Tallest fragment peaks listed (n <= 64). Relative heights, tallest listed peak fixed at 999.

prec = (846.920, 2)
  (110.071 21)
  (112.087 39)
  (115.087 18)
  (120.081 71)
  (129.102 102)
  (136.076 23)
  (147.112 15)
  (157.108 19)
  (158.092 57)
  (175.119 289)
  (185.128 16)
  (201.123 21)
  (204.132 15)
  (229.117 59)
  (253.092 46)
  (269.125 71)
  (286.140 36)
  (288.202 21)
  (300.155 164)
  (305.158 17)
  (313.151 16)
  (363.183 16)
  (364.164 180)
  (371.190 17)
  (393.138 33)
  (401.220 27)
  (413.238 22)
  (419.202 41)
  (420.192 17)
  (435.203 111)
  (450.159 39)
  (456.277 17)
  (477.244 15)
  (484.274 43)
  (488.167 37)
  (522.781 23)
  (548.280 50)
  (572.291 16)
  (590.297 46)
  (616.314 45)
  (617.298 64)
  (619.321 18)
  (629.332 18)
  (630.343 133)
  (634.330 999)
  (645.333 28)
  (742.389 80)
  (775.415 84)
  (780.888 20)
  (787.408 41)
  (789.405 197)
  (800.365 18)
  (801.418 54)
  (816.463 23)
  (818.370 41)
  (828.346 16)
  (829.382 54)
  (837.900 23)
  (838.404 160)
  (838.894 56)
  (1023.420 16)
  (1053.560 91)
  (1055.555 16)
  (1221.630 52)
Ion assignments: 175.119 is y1; 288.202 is y2; 645.333 is y5; 522.781 is y8++; 789.405 is y13++; 229.117 is b2; 286.140 is b3; 157.108 is y1-H2O; 158.092 is y1-NH3; 780.888 is y13-NH3++; 201.123 is a2; 838.404 is precursor-NH3++; 112.087 is Imm-R-NH3; 120.081 is Imm-F
Candidate sequences:
1. DLGFSEKDRNENIR: high
PTMs: none
Calculated mass: 1691.8227 Da
Matched intensity: 25%
Bond coverage: 7 of 13
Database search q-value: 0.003
Protein's organism: Neurospora crassa
Order not fixed by the main ion series: F4-E6, K7-R9, N10-N12

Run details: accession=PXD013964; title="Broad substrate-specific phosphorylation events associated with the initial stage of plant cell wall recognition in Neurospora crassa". Species of origin: Neurospora crassa. Sample details: strain: FGSC 2489; genotype: wild type; medium: Vogel's salts, pre-grown on 2% sucrose; treatment: glucomannodextrins; dose: 2 mM; time: 2 minute. Protease for the digest: trypsin. Analysis was carried out on Q Exactive.